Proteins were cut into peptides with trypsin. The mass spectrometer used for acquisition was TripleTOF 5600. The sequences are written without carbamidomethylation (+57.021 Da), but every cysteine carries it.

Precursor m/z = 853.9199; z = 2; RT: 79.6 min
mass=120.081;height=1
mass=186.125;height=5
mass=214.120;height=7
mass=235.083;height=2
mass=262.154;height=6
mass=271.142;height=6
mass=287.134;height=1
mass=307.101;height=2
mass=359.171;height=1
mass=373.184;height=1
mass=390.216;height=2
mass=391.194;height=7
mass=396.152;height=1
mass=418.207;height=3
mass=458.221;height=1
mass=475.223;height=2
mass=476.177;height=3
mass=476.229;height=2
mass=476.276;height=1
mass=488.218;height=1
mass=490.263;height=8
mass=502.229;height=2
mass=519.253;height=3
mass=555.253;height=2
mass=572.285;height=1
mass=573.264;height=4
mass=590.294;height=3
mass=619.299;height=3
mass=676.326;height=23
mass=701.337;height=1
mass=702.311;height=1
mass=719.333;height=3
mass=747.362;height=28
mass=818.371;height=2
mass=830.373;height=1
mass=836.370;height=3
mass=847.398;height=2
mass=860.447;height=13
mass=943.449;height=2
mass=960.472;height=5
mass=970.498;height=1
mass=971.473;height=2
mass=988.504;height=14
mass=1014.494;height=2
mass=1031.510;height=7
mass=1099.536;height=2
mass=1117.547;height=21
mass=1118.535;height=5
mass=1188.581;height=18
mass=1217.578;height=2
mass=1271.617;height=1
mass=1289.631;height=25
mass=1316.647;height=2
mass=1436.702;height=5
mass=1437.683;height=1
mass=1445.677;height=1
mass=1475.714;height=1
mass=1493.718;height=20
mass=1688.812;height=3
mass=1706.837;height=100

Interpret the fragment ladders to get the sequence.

Charge 2+ and m/z 853.9199 put the neutral mass of the precursor at 1705.825 Da.

y series, C-terminal end first, starting from the mass of water plus a proton (19.018):
y2 262.154: +243.136 = possibly D + K, or R + S (order not shown)
y3 391.194: +129.040 = E
y4 490.263: +99.069 = V
y5 619.299: +129.036 = E
y6 676.326: +57.027 = G
y7 747.362: +71.036 = A
y8 860.447: +113.085 = L/I
y9 988.504: +128.057 = Q
y10 1117.547: +129.043 = E
y11 1188.581: +71.034 = A
y12 1289.631: +101.050 = T
y13 1436.702: +147.071 = F
y14 1493.718: +57.016 = G
Gap between the last y ion and the whole peptide (MH+): 213.11 = possibly G + R, or N + V (order not shown)

b ions in order from the N-terminus, measured from a proton (1.007):
b2 214.120: +213.113 = possibly G + R, or N + V (order not shown)
b3 271.142: +57.022 = G
b4 418.207: +147.065 = F
b5 519.253: +101.046 = T
b6 590.294: +71.041 = A
b7 719.333: +129.039 = E
b8 847.398: +128.065 = Q
b9 960.472: +113.074 = L/I
b10 1031.510: +71.038 = A
b 1217.578: +186.068 = possibly W, or A + D, or E + G (order not shown)
b 1316.647: +99.069 = V
b 1445.677: +129.030 = E
MH+ less water exceeds the last b ion by 243.14, corresponding to possibly R + S (order not shown)

Sequence with mass gaps: <213.113>GFTAEQLAGEVE<243.136>. I and L are not distinguished.

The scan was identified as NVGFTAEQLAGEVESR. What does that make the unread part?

Gap 213.113 -> NV (213.111)
Gap 243.136 -> SR (243.133)
The peptide's calculated mass is 1705.827 Da.

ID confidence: 99%
Fragment matches: 120.081 (Imm-F) | 186.125 (a2) | 214.120 (b2) | 262.154 (y2) | 271.142 (b3) | 373.184 (y3-H2O) | 390.216 (a4) | 391.194 (y3) | 418.207 (b4) | 490.263 (y4) | 502.229 (b5-NH3) | 519.253 (b5) | 572.285 (b6-H2O) | 573.264 (b6-NH3) | 590.294 (b6) | 619.299 (y5) | 676.326 (y6) | 702.311 (b7-NH3) | 719.333 (b7) | 747.362 (y7) | 830.373 (b8-NH3) | 847.398 (b8) | 860.447 (y8) | 943.449 (b9-NH3) | 960.472 (b9) | 970.498 (y9-H2O) | 971.473 (y9-NH3) | 988.504 (y9) | 1014.494 (b10-NH3) | 1031.510 (b10) | 1099.536 (y10-H2O) | 1117.547 (y10) | 1188.581 (y11) | 1217.578 (b12) | 1271.617 (y12-H2O) | 1289.631 (y12) | 1316.647 (b13) | 1436.702 (y13) | 1445.677 (b14) | 1475.714 (y14-H2O) | 1493.718 (y14) | 1706.837 (parent)